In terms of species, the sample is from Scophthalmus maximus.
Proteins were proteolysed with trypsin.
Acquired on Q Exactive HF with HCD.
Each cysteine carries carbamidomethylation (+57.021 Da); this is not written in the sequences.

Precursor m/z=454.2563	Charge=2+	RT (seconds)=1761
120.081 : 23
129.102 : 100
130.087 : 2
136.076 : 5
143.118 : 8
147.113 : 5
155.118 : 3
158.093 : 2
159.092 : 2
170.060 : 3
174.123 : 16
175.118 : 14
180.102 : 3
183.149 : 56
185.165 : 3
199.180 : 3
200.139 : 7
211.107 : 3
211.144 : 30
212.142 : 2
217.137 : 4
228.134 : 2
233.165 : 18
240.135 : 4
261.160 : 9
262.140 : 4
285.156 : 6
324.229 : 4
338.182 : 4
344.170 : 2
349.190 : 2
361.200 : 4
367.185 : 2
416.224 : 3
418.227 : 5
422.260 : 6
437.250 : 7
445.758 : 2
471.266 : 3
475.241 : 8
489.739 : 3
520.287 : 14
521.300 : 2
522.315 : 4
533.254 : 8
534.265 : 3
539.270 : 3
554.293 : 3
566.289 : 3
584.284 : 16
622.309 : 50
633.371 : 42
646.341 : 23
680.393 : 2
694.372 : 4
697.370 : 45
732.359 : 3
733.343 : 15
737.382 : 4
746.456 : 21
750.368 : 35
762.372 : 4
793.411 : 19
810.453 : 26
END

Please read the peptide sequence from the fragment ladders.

Given a precursor m/z of 454.2563 and a charge of 2+, the neutral mass equals 906.498 Da.

The y ladder begins at 19.018 (water plus a proton) and is read from the C-terminus:
y1 175.118: +156.100 = R
y2 338.182: +163.064 = Y
y3 437.250: +99.068 = V
y4 584.284: +147.034 = M(+15.99)
y5 697.370: +113.086 = L/I
y6 810.453: +113.083 = L/I
Taking the last y ion from MH+ leaves 97.05 = P

b ladder from the N-terminus, baseline proton = 1.007:
b2 211.144: +210.137 = a gap consistent with L/I + P
b3 324.229: +113.085 = L/I
b4 471.266: +147.037 = M(+15.99)
What remains between the final b ion and the whole peptide (MH+, less water)? 418.23 = residues not identified by this step

Assigned peptide PLLM(ox)VYR, theoretical mass 906.500 Da. The ladders do not distinguish L from I.

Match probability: 99%
Peaks accounted for: 136.08 = immonium Y | 158.09 = y1-NH3 | 175.12 = y1 | 183.15 = a2 | 211.14 = b2 | 324.23 = b3 | 338.18 = y2 | 349.19 = y5^2 | 422.26 = p-CH4SO^2 | 437.25 = y3 | 471.27 = b4 | 520.29 = y4-CH4SO | 584.28 = y4 | 633.37 = y5-CH4SO | 697.37 = y5 | 746.46 = y6-CH4SO | 810.45 = y6